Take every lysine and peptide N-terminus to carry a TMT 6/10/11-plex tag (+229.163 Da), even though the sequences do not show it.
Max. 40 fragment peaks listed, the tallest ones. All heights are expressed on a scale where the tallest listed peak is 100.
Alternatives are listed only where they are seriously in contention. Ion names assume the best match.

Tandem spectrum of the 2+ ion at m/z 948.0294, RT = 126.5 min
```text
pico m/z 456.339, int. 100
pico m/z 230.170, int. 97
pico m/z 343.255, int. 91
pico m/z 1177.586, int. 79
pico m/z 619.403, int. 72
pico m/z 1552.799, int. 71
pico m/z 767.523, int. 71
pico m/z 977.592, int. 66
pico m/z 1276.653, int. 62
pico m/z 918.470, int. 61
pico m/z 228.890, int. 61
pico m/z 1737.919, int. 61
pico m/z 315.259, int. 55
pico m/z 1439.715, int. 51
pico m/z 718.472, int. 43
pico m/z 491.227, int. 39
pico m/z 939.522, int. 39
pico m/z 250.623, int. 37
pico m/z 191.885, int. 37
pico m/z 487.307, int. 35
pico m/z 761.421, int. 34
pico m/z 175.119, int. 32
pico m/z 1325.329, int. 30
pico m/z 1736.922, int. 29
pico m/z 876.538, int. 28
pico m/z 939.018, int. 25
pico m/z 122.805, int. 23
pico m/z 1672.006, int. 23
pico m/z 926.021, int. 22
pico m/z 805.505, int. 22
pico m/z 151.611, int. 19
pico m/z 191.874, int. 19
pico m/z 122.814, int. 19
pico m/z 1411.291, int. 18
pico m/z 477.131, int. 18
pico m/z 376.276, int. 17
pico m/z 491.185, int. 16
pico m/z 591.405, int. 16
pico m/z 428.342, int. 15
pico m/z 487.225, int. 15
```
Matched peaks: y1 +R at 175.119 | y8 at 918.470 | y11 +SAT at 1177.586 | y12 +V at 1276.653 | y13 +Y at 1439.715 | y14 +L at 1552.799 | b1 +I at 343.255 | b2 +L at 456.339 | b3 +Y at 619.403 | b4 +V at 718.472 | b5 +S at 805.505 | b6 +A at 876.538 | b7 +T at 977.592 | a1 at 315.259 | a2 at 428.342 | a3 at 591.405 | parent-H2O++ at 939.018 | parent-NH3++ at 939.522 | intact tag at 230.170
Match: ILYVSATPGPYELSR
P(correct): 99%
Elemental formula: C85[13C]4H140N19[15N]O25; Calculated mass: 1894.0403 Da; Precursor mass error: +2.1 ppm; Explained intensity: 61%; Bond coverage: 8 of 14; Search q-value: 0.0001; Protein: UvrABC system protein B (uvrB, A0AAX0K4U5); Measured neutral mass: 1894.044 Da; Order not fixed by the main ion series: P8-S14

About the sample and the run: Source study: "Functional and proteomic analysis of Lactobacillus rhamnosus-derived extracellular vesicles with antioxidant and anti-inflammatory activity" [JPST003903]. Sample: Lacticaseibacillus rhamnosus. The sample: strain: BS-Pro-8 (KCTC 15876BP); material: bacterial vesicles (extracellular vesicles and cell-derived vesicles, pooled); method: TMT 6-plex, nano-LC C18, Orbitrap Exploris 480; tmt channels: extracellular vesicles and cell-derived vesicles. Enzyme: trypsin. Fragmentation = HCD.